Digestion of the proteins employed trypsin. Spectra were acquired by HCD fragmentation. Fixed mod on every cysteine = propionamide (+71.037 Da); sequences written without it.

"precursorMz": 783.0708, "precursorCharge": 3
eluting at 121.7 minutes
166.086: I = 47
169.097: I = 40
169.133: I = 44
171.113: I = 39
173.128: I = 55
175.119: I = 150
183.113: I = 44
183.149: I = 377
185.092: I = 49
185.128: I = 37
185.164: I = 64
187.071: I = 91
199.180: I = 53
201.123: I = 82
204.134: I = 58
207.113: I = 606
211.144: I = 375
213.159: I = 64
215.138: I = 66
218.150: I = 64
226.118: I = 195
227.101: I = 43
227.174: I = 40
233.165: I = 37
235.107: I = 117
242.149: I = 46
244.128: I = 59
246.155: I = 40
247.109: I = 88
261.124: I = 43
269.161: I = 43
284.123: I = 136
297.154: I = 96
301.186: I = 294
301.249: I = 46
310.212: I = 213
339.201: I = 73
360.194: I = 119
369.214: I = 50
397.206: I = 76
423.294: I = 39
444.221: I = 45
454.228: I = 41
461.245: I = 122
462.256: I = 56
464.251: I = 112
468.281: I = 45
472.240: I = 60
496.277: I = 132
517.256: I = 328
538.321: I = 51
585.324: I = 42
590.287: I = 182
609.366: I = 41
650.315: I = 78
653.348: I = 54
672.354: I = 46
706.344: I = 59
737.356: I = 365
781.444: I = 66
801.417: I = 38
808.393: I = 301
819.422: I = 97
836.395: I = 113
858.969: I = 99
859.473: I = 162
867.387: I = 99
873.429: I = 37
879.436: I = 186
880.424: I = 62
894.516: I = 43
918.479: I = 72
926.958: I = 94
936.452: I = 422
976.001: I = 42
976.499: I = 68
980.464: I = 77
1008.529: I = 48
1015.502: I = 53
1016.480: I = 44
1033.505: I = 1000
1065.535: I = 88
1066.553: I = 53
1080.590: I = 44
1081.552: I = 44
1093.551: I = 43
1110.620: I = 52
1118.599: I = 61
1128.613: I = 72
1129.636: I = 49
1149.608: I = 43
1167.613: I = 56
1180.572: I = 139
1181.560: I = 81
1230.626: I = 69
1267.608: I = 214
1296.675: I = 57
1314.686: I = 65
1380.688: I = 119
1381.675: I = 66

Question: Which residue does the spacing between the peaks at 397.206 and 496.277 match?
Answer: Gap 99.071: valine (V), residue mass 99.068.

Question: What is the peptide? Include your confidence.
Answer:
- GEPLVLDDKLSFPGAAFENTAR, probability 0.99

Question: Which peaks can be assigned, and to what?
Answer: internal LS-CO at 173.128, y1+ at 175.119, internal LS-H2O at 183.113, internal PL-CO at 183.149, internal LV-CO at 185.164, b2+ at 187.071, internal LS at 201.123, internal SF-CO at 207.113, internal PL at 211.144, internal LV at 213.159, internal PGA at 226.118, internal EP at 227.101, internal SF at 235.107, internal DK at 244.128, y2+ at 246.155, b3+ at 284.123, internal PGAA at 297.154, internal PLV at 310.212, a4+ at 369.214, b4+ at 397.206, internal PLVL at 423.294, y4-NH3+ at 444.221, y4+ at 461.245, a5+ at 468.281, internal LDDK at 472.240, b5+ at 496.277, y10++ at 517.256, internal PLVLD at 538.321, y5+ at 590.287, b6+ at 609.366, internal PLVLDD at 653.348, y6+ at 737.356, y7+ at 808.393, y8+ at 879.436, y9+ at 936.452, y18++ at 976.001, y18++ iso1 at 976.499, y10-H2O+ at 1015.502, y10-NH3+ at 1016.480, y10+ at 1033.505, b10+ at 1080.590, b11-H2O+ at 1149.608, b11+ at 1167.613, y11+ at 1180.572, y12+ at 1267.608, b12-H2O+ at 1296.675, b12+ at 1314.686, y13+ at 1380.688

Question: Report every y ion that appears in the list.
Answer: y1, y2, y4, y5, y6, y7, y8, y9, y10, y11, y12, y13 and y18.

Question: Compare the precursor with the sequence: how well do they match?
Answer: With a calculated m/z of 783.0691, the error comes to +2.1 ppm.